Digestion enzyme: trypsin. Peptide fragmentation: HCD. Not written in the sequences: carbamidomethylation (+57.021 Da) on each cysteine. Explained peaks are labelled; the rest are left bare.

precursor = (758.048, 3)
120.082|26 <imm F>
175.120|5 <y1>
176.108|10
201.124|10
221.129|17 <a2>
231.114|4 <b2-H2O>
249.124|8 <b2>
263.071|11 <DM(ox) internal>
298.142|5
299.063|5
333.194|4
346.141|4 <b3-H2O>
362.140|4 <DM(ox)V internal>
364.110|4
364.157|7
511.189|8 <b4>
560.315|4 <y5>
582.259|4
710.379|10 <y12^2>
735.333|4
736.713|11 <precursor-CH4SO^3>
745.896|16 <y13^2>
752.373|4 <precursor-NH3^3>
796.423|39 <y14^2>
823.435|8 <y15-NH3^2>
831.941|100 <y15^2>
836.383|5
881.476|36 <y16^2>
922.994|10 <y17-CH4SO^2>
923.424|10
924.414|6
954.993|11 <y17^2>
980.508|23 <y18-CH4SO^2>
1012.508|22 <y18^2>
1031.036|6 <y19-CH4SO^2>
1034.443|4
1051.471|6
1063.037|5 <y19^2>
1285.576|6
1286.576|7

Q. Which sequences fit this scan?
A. {"FTDM(ox)VATANNRQTFVNSAIR": 0.99}

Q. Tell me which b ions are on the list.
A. b2 and b4.

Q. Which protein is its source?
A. Chitotriosidase-1 (CHIT1, Q13231), residues 106 to 125.